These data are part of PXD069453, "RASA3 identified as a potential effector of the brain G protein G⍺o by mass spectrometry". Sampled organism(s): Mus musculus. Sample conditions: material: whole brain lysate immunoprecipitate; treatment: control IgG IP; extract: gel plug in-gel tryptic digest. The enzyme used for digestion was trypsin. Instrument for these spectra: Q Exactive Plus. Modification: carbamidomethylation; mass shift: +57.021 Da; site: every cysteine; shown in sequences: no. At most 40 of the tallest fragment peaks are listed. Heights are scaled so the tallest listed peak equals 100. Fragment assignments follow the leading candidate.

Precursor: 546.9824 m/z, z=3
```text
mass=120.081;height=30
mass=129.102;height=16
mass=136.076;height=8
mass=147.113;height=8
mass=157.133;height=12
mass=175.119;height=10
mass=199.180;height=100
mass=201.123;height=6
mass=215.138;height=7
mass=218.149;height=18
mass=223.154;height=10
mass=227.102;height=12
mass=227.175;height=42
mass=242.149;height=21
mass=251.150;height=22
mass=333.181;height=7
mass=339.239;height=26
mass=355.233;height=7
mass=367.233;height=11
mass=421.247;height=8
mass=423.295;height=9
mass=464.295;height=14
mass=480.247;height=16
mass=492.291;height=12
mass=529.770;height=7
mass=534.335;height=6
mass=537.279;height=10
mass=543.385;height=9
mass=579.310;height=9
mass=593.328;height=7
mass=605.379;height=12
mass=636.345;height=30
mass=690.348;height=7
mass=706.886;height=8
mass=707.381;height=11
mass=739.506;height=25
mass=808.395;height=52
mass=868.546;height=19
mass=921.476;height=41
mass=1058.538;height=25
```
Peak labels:
199.180: a2
808.395: y8
227.175: b2
921.476: y9
120.081: imm(F)
636.345: y6
1058.538: y10
251.150: int(LH)
242.149: int(LAG)
707.381: y14++ 13C
223.154: int(LH-CO)
175.119: y1
537.279: y5
706.886: y14++
529.770: y10++
355.233: b4
What it could be:
* ILAGILHLGN[Deamidated]VGFASR (0.98)
Modifications: deamidation on N10 | Monoisotopic mass: 1637.9253 Da | Mass error: +0.0 ppm | Explained intensity: 60% | Bond coverage: 8 of 15 | Protein match: Unconventional myosin-Va (Myo5a, Q99104) | Protein positions: 328-343 | Measured neutral mass: 1637.925 Da | Order not fixed by the main ion series: A3-G4, G9-N10, G12-S15